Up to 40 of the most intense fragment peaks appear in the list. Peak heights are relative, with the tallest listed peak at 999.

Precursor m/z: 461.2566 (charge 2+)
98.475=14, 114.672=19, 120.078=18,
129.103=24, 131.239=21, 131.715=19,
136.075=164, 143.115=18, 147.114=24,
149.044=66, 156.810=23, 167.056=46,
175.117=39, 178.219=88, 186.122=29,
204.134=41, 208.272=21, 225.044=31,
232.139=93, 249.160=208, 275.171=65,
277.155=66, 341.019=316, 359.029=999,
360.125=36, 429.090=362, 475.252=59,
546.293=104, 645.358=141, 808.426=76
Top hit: LYVAAEAGK (0.99)
Elemental formula: C42H68N10O13
Calculated mass: 920.4967 Da
Intensity explained: 31%
Cleavages seen: 7 of 8
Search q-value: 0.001
Source protein: Uncharacterized protein (I4F81_001349, A0ACC3BM97)
Location: 174-182
Measured neutral mass: 920.499 Da
Marked peaks:
mz,ion
129.103,y1-H2O
136.075,imm. Y
147.114,y1
186.122,y2-H2O
204.134,y2
249.160,a2
275.171,y3
277.155,b2
475.252,y5
546.293,y6
645.358,y7
808.426,y8

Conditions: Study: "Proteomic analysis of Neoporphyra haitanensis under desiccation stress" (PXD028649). Sample source (organism): Pyropia haitanensis. Freeze-dried thalli lysed in SDT buffer, acetone-precipitated, trypsin-digested, desalted; peptides fractionated and analysed by nano-LC (Easy-nLC 1200, PepMap C18) MS/MS on an Orbitrap Fusion Lumos; label-free quantification. Conditions of this sample: material: thalli; treatment: hydrated (control). The protease used was trypsin. Spectra were recorded on Orbitrap Fusion Lumos using HCD fragmentation.